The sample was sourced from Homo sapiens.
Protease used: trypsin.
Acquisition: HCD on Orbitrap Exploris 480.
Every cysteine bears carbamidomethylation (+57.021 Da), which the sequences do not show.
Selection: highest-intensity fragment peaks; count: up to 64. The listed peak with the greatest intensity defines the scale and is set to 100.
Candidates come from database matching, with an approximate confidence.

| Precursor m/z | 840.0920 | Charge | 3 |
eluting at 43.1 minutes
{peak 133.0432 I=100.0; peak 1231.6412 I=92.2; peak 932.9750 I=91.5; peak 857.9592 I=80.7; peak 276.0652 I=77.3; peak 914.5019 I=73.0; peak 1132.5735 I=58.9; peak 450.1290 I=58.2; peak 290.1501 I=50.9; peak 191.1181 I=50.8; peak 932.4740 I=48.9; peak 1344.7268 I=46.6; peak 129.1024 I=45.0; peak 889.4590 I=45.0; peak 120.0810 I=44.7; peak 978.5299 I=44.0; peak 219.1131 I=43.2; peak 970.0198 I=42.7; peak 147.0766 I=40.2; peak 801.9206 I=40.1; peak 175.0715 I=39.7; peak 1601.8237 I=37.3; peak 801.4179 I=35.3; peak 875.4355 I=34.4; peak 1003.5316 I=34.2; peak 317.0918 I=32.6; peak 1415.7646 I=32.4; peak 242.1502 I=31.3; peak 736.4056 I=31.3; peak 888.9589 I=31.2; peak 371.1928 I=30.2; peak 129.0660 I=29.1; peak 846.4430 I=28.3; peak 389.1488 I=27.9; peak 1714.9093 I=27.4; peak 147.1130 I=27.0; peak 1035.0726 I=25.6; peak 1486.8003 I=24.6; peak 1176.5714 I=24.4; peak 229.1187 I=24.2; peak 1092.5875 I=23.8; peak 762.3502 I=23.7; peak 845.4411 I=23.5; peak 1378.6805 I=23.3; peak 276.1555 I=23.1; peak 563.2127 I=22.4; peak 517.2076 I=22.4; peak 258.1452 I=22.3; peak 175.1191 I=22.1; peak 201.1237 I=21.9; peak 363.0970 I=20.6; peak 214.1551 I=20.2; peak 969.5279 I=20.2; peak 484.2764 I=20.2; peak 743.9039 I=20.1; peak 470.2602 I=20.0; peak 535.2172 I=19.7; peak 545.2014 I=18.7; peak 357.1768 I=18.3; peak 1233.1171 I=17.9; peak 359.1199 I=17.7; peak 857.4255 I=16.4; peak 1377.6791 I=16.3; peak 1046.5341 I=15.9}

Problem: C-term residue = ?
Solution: K, that is, lysine.

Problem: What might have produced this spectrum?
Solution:
- SSCDLQILDAAIVEKIEEEVEK 0.99

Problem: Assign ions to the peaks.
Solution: 129.1024 y1-H2O+; 133.0432 C(cam) immonium; 147.0766 a2+; 147.1130 y1+; 175.0715 b2+; 201.1237 internal DL-CO; 214.1551 internal LQ-CO; 229.1187 internal DL; 242.1502 internal LQ; 258.1452 y2-H2O+; 276.0652 internal CD; 276.1555 y2+; 317.0918 b3-H2O+; 357.1768 internal DLQ; 363.0970 internal SCD; 371.1928 internal LDAA; 389.1488 internal CDL; 450.1290 b4+; 470.2602 internal DLQI; 517.2076 internal CDLQ; 535.2172 a5+; 545.2014 b5-H2O+; 563.2127 b5+; 743.9039 y13++; 762.3502 y6+; 801.4179 y14++; 801.9206 y14++ iso1; 857.4255 y7-H2O+; 857.9592 y15++; 875.4355 y7+; 914.5019 y16++; 969.5279 y17-H2O++; 970.0198 y17-NH3++; 978.5299 y17++; 1003.5316 y8+; 1035.0726 y18++; 1092.5875 y19++; 1132.5735 y9+; 1231.6412 y10+; 1344.7268 y11+; 1415.7646 y12+; 1486.8003 y13+; 1601.8237 y14+; 1714.9093 y15+

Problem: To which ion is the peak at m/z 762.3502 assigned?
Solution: The signal at m/z 762.3502 corresponds to y6+, namely the last 6 residues (EEEVEK), charge 1+.

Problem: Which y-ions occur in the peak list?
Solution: y1, y2, y6, y7, y8, y9, y10, y11, y12, y13, y14, y15, y16, y17, y18 and y19.